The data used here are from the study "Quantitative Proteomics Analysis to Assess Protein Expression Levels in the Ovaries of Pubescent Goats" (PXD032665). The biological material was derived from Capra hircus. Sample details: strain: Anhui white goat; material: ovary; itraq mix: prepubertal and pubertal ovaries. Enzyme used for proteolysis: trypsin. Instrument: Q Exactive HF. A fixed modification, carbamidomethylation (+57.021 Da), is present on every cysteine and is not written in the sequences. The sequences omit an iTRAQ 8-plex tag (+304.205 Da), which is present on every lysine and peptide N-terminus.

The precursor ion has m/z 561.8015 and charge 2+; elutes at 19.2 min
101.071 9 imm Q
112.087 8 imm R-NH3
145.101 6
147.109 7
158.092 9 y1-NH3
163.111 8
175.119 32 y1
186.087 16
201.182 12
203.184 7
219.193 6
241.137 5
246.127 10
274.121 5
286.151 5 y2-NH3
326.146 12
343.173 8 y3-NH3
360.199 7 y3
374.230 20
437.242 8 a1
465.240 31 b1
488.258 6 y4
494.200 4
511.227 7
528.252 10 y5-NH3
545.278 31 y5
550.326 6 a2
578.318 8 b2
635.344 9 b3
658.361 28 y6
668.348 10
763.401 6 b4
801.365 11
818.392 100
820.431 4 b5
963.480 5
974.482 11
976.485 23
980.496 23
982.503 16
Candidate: CIGQGQR
Assignment confidence: 0.99
Other contenders: none close
Modified residues: only the fixed ones | Intensity explained: 41% | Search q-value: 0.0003 | Residues whose order the peaks leave open: none